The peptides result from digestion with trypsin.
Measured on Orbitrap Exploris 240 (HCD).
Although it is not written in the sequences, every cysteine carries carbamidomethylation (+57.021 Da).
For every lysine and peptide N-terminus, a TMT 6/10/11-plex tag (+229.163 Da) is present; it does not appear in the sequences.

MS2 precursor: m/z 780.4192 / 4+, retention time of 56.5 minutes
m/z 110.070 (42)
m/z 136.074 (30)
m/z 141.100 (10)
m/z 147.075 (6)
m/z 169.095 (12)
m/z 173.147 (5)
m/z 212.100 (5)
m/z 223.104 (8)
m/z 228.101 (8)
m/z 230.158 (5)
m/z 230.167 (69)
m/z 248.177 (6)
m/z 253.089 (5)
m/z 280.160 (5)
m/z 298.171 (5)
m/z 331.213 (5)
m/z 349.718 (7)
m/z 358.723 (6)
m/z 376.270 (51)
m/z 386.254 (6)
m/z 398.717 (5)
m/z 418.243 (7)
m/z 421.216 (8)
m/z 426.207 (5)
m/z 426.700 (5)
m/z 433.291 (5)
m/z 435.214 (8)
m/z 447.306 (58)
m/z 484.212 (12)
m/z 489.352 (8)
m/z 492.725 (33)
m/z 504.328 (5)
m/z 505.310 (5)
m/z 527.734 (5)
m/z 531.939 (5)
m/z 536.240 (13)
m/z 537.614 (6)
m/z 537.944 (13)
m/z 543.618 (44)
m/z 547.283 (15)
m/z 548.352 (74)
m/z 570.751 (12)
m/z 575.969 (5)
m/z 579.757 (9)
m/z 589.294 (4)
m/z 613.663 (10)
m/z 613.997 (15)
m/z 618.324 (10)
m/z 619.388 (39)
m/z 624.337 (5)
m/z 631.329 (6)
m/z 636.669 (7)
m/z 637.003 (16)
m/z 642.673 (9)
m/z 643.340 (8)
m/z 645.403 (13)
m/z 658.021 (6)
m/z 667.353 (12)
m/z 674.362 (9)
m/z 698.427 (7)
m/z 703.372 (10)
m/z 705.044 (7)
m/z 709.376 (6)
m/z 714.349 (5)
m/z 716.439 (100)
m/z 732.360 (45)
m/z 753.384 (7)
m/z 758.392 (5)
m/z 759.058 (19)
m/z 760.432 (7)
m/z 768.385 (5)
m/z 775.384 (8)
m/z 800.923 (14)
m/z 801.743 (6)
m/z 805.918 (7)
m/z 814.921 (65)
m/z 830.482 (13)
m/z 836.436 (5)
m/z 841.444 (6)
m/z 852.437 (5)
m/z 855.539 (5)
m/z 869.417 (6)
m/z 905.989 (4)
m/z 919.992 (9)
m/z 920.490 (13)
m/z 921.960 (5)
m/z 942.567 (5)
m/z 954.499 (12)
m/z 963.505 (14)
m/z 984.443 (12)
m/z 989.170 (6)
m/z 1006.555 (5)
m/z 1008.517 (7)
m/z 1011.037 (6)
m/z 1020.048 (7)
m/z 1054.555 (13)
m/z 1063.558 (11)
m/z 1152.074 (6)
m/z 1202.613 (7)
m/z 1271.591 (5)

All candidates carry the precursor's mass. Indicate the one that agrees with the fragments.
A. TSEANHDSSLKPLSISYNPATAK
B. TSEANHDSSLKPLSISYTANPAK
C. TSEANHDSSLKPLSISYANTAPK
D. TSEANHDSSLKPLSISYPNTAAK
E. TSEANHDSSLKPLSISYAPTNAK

Choice A (TSEANHDSSLKPLSISYNPATAK). Compare the matched b and y ions: 30 for A, 25 for B, 25 for C, 26 for D and 25 for E.

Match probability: 99%
Ions assigned: 110.070 = immonium H; 136.074 = immonium Y; 141.100 = int. PA-CO; 169.095 = int. PA; 212.100 = int. NP; 230.167 = tag ion; 253.089 = int. HD; 280.160 = int. PLS-H2O; 298.171 = int. PLS; 331.213 = b1; 349.718 = y5-H2O++; 358.723 = y5++; 376.270 = y1; 418.243 = b2; 426.207 = b6-H2O++; 426.700 = b6-NH3++; 435.214 = b6++; 447.306 = y2; 484.212 = b7-NH3++; 492.725 = b7++; 536.240 = b8++; 543.618 = b11+++; 547.283 = b3; 548.352 = y3; 570.751 = b9-H2O++; 575.969 = b12+++; 579.757 = b9++; 613.663 = b13+++; 613.997 = b13+++ isotope; 618.324 = b4; 619.388 = y4; 642.673 = b14+++; 645.403 = int. SSLK; 698.427 = y5-H2O; 709.376 = b16+++; 714.349 = b5-H2O; 716.439 = y5; 732.360 = b5; 801.743 = b18+++; 805.918 = b11-H2O++; 814.921 = b11++; 830.482 = y6; 869.417 = b6; 919.992 = b13++; 920.490 = b13++ isotope; 954.499 = b14-H2O++; 963.505 = b14++; 984.443 = b7; 1011.037 = b15-H2O++; 1020.048 = b15++; 1054.555 = b16-H2O++; 1063.558 = b16++; 1271.591 = b10